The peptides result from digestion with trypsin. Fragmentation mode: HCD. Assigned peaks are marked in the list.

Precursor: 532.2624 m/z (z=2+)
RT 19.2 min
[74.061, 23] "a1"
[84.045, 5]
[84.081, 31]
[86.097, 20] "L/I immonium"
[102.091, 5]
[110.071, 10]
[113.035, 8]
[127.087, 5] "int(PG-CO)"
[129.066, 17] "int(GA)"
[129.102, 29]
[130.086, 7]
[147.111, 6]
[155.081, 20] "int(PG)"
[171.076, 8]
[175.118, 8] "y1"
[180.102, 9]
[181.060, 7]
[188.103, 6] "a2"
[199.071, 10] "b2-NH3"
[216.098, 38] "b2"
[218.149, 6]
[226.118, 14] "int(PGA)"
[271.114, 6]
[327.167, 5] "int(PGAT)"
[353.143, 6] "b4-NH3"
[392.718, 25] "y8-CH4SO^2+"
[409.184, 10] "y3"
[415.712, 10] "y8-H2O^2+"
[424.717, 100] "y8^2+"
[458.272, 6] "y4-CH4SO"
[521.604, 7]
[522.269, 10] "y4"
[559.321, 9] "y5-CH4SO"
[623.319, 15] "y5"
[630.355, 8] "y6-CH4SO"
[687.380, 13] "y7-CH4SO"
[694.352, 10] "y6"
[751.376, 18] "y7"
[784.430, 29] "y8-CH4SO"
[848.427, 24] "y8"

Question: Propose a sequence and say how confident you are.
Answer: TNPGATLSM(+15.99)R
Probability correct: 99%

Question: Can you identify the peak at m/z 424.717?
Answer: You are looking at y8^2+ at m/z 424.717, which corresponds to the last 8 residues (PGATLSMR), charge 2+.

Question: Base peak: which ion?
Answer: m/z 424.717 corresponds to y8^2+, i.e. the last 8 residues (PGATLSMR), charge 2+.

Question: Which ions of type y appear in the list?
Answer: y1, y3, y4, y5, y6, y7 and y8.

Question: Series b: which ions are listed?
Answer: b2.